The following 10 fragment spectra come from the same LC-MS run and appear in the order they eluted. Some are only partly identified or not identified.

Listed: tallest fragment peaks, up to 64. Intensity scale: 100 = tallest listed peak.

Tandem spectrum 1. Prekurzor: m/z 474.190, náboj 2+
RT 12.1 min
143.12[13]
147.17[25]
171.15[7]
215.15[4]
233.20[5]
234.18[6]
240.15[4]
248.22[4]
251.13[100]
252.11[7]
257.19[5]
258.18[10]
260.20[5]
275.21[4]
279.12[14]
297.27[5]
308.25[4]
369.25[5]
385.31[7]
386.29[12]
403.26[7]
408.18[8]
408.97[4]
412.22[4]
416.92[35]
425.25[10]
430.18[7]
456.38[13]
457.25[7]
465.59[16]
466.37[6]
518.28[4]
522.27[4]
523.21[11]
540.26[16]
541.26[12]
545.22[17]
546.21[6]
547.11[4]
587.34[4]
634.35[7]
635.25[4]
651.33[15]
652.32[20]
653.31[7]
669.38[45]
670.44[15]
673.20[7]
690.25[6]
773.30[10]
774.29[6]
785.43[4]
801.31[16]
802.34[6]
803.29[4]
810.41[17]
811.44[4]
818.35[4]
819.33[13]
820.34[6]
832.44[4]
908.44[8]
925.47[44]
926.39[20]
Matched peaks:
- 147.17: y1 +K
- 275.21: y2 +Q
- 403.26: y3 +Q
- 540.26: y4 +D(na)
- 669.38: y5 +E
- 832.44: y6 +Y
- 416.92: y6++
- 279.12: b2 +DY
- 408.18: b3 +E
- 545.22: b4 +D(na)
- 673.20: b5 +Q
- 801.31: b6 +Q
- 257.19: y2-H2O
- 258.18: y2-NH3
- 385.31: y3-H2O
- 386.29: y3-NH3
- 522.27: y4-H2O
- 523.21: y4-NH3
- 651.33: y5-H2O
- 652.32: y5-NH3
- 251.13: a2
- 773.30: a6
- 546.21: b4 13C
- 653.31: y5-NH3 13C
- 670.44: y5 13C
- 802.34: b6 13C
Peptide call: DYEDQQK, carrying a sodium ion in place of a proton (+21.982 Da) at an undetermined site
Probability: 90%

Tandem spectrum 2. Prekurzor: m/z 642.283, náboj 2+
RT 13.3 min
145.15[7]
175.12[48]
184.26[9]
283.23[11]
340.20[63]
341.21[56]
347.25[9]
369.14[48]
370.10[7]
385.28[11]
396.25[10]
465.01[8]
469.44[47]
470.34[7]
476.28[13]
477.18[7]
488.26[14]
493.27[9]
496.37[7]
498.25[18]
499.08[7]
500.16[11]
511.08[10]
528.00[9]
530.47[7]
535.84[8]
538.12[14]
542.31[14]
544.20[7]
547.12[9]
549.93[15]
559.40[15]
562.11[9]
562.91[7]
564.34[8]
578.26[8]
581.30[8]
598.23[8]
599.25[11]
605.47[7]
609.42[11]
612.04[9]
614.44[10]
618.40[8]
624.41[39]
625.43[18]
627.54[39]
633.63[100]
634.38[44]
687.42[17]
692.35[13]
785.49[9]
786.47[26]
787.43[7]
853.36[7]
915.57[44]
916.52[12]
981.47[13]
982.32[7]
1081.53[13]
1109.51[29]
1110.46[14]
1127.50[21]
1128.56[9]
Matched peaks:
- 175.12: y1 +R
- 488.26: y4 +GQQ
- 559.40: y5 +A
- 687.42: y6 +Q
- 786.47: y7 +V
- 915.57: y8 +E
- 145.15: b2 +SG
- 369.14: b4 +SD(na)
- 498.25: b5 +E
- 853.36: b9
- 981.47: b10 +Q
- 1109.51: b11 +Q
- 542.31: y5-NH3
- 1081.53: a11
- 633.63: p-H2O++
- 370.10: b4 13C
- 499.08: b5 13C
- 787.43: y7 13C
- 916.52: y8 13C
- 982.32: b10 13C
- 1110.46: b11 13C
Peptide call: SGSDEVQAGQQR with a sodium ion in place of a proton (+21.982 Da) (unlocalised)
Probability: 90%

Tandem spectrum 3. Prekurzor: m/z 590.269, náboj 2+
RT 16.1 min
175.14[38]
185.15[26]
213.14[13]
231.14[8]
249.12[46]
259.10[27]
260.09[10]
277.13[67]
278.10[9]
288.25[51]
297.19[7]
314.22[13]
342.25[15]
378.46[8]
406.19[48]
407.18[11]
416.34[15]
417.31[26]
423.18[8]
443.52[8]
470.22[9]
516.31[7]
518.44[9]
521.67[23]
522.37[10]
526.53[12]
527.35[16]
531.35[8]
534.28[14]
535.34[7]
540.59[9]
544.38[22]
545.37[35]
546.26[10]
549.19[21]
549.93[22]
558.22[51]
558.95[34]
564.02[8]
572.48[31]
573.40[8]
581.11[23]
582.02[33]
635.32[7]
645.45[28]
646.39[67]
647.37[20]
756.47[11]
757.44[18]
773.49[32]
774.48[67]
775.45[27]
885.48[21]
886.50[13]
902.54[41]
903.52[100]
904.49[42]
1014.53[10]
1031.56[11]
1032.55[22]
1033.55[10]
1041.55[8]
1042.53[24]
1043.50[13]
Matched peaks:
- 175.14: y1 +R
- 288.25: y2 +I
- 417.31: y3 +Q(deam)
- 545.37: y4 +Q
- 646.39: y5 +T
- 774.48: y6 +Q
- 903.52: y7 +E
- 1032.55: y8 +E
- 277.13: b2 +M(ox)E
- 406.19: b3 +E
- 534.28: b4 +Q
- 635.32: b5 +T
- 527.35: y4-H2O
- 756.47: y6-H2O
- 757.44: y6-NH3
- 885.48: y7-H2O
- 1014.53: y8-H2O
- 259.10: b2-H2O
- 516.31: b4-H2O
- 249.12: a2
- 407.18: b3 13C
- 546.26: y4 13C
- 647.37: y5 13C
- 775.45: y6 13C
- 904.49: y7 13C
- 1033.55: y8 13C
Peptide call: M(ox)EEQTQQ(deam)IR
Probability: 55%
Runners-up: M(ox)EEQTQ(deam)QIR (40%)
The peaks do not settle the modification site.

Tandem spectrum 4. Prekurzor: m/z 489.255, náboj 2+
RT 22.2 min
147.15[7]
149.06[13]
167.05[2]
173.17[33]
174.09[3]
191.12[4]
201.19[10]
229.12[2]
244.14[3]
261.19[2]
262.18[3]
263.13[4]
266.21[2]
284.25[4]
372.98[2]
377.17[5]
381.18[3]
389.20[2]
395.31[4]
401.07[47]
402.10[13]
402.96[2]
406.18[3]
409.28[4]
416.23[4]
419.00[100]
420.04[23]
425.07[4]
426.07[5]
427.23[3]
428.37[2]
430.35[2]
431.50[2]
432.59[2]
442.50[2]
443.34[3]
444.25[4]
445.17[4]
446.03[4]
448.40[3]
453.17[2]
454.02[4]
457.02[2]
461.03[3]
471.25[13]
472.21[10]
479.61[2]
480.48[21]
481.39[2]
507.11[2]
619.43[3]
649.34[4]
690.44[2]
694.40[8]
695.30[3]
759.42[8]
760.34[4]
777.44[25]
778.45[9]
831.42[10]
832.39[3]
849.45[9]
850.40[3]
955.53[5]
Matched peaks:
- 147.15: y1 +K
- 284.25: y2 +H
- 619.43: y5 +ALE(na)
- 690.44: y6 +A
- 777.44: y7 +S
- 201.19: b2 +SI
- 430.35: b5 +SAA
- 694.40: b7 +LE(na)
- 831.42: b8 +H
- 759.42: y7-H2O
- 173.17: a2
- 480.48: p-H2O++
- 695.30: b7 13C
- 778.45: y7 13C
- 832.39: b8 13C
Peptide call: SISAALEHK plus a sodium ion in place of a proton (+21.982 Da), site not determined
Probability: 90%

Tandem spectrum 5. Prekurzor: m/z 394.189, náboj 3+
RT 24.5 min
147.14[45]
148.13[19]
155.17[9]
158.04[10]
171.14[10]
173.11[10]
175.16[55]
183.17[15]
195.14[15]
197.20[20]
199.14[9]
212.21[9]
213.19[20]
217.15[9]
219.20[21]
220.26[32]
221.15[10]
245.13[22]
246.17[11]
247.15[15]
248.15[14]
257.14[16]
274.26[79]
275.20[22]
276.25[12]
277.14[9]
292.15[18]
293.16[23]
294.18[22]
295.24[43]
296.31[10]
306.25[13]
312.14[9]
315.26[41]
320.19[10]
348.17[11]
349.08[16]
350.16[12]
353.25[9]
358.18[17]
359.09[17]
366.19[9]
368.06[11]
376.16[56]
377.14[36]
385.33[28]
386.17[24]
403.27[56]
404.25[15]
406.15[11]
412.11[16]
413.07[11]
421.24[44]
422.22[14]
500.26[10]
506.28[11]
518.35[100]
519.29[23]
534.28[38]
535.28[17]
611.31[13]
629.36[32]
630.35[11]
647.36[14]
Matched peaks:
- 175.16: y1 +R
- 274.26: y2 +V
- 403.27: y3 +E
- 518.35: y4 +D
- 647.36: y5 +E
- 292.15: b2 +KM(diox)
- 421.24: b3 +E
- 534.28: b4 +L
- 404.25: y3 13C
- 422.22: b3 13C
- 519.29: y4 13C
- 535.28: b4 13C
Peptide call: KM(diox)ELEDEVR
Probability: 80%
Runners-up: other (20%)

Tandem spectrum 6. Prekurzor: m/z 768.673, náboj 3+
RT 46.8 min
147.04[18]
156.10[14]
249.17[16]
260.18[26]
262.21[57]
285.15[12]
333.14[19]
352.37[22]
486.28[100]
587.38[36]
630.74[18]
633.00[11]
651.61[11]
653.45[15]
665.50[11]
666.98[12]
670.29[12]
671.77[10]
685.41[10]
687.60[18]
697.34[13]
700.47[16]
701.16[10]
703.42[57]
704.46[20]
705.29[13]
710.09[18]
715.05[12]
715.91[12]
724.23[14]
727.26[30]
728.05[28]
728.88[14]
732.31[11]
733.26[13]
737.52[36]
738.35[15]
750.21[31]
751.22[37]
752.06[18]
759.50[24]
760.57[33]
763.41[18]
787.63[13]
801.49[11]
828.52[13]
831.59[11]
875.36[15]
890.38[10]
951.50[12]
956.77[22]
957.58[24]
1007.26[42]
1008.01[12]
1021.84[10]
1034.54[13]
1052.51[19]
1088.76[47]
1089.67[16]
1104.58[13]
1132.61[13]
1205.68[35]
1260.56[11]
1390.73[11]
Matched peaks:
- 262.21: y2 +SR
- 703.42: y7
- 352.37: y7++
- 671.77: y14++
- 875.36: y17++ +NYE
- 956.77: y18++ +Y
- 1007.26: y19++ +T
- 1088.76: y20++ +Y
- 670.29: b5
- 801.49: b14++
- 1021.84: b19++
- 685.41: y7-H2O
- 704.46: y7 13C
Peptide call: KYTYNYEAESSSGVPGTADSR and a sodium ion in place of a proton (+21.982 Da), position not fixed by the fragments
Probability: 40%
Runners-up: other (60%)

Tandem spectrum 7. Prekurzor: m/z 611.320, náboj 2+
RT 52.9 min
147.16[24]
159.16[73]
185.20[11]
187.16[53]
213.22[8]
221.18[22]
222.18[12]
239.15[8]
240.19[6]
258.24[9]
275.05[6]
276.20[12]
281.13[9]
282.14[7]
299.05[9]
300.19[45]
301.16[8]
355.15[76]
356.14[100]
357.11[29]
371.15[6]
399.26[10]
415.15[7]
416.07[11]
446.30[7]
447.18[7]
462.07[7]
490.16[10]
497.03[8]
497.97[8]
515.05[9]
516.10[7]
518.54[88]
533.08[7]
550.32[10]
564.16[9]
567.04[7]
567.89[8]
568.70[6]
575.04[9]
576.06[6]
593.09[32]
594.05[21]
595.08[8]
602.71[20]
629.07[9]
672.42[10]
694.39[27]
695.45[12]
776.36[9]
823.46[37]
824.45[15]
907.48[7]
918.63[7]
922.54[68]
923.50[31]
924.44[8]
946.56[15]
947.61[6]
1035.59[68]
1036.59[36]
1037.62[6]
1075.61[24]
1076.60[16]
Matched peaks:
- 147.16: y1 +K
- 276.20: y2 +E
- 446.30: y4 +GI
- 672.42: y6 +PE
- 823.46: y7 +E(na)
- 922.54: y8 +V
- 462.07: y8++
- 1035.59: y9 +I
- 518.54: y9++
- 567.89: y10++ +V
- 187.16: b2 +SV
- 300.19: b3 +I
- 399.26: b4 +V
- 550.32: b5 +E(na)
- 776.36: b7 +PE
- 946.56: b9 +GI
- 1075.61: b10 +E
- 258.24: y2-H2O
- 159.16: a2
- 918.63: a9
- 824.45: y7 13C
- 923.50: y8 13C
- 947.61: b9 13C
- 1036.59: y9 13C
- 1076.60: b10 13C
Peptide call: SVIVEPEGIEK + a sodium ion in place of a proton (+21.982 Da) (site open)
Probability: 90%

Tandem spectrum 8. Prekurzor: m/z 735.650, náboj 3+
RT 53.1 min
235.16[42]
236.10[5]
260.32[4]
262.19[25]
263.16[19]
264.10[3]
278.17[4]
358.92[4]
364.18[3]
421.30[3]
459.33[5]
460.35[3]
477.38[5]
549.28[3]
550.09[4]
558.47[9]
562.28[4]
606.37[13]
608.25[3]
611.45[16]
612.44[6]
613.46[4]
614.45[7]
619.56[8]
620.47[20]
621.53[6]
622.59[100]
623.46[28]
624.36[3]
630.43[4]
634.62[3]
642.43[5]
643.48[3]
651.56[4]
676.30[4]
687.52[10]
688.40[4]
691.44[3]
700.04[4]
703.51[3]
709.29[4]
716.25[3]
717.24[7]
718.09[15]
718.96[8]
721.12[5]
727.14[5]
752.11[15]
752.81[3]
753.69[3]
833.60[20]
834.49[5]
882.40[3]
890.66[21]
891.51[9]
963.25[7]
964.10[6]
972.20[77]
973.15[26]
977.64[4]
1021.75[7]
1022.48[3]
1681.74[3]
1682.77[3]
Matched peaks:
- 262.19: y2 +SR
- 549.28: y5 +TAD
- 606.37: y6 +G
- 977.64: y10
- 687.52: y14++
- 752.11: y15++ +E
- 890.66: y17++ +NY
- 972.20: y18++ +Y
- 1021.75: y19++ +V
- 703.51: b5
- 235.16: a2
- 833.60: y16++ or y8
Peptide call: YVYNYEAESSSGVQGTADSR with a sodium ion in place of a proton (+21.982 Da); the site is not settled
Probability: 90%

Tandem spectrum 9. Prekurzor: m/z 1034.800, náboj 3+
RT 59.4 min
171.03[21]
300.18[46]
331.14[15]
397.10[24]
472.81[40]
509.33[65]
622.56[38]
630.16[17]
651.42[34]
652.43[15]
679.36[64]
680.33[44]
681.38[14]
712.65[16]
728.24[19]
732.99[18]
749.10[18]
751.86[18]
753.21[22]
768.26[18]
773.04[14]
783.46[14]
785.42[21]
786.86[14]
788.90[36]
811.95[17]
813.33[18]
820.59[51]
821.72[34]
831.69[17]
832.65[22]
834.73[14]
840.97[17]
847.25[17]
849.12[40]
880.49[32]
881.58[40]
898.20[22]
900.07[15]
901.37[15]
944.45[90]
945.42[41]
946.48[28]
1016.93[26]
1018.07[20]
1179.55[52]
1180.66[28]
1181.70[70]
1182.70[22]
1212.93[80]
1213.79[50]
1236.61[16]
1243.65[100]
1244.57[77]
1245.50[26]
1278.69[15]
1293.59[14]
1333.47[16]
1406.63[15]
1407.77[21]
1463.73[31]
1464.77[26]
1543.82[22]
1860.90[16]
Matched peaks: no assignments
Peptide call: no peptide assigned

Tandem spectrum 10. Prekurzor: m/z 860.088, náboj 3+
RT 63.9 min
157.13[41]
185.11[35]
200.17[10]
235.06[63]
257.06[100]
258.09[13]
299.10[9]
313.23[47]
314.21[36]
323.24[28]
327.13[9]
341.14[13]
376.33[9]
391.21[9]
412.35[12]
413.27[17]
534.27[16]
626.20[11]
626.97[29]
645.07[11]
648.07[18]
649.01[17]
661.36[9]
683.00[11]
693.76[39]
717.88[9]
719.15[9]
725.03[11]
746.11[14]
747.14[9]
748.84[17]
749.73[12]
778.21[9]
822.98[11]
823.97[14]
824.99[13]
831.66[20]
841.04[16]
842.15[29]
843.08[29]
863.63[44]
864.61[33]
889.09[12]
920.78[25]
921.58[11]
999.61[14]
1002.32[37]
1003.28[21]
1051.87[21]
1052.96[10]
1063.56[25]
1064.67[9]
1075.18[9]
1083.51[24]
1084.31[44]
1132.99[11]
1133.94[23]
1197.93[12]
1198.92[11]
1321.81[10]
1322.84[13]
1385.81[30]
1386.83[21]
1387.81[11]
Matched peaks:
- 376.33: y3 +TQK
- 534.27: y5 +SA
- 1063.56: y10
- 645.07: y12++ +PK
- 1385.81: y13 +P
- 693.76: y13++
- 863.63: y16++ +PDQ
- 1002.32: y18++ +YN(deam)
- 1084.31: y19++ +Y
- 1133.94: y20++ +V
- 1197.93: y21++ +Q
- 185.11: b2 +AI
- 313.23: b3 +Q
- 412.35: b4 +V
- 257.06: y2-H2O
- 157.13: a2
- 1064.67: y10 13C
- 1386.83: y13 13C
Peptide call: AIQVYYN(deam)PDQPPKPGM(ox)IDSATQK
Probability: 40%
Runners-up: AIQVYYNPDQ(deam)PPKPGM(ox)IDSATQK (20%); AIQVYYNPDQ(deam)PPKP(ox)GMIDSATQK (20%); AIQ(deam)VYYNPDQPPKPGM(ox)IDSATQK (15%)
The peaks do not settle the modification site.

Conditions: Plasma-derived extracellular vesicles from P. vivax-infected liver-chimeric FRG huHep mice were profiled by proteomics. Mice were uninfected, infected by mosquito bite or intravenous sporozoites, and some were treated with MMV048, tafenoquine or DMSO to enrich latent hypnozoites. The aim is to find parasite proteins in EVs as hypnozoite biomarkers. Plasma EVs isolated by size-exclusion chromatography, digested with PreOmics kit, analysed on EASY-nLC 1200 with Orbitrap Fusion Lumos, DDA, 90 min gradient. The sample: material: plasma extracellular vesicles. Protease: trypsin. The instrument was Orbitrap Fusion Lumos, and the fragmentation method was HCD. Low-resolution MS/MS; allow 0.5 m/z on fragment masses.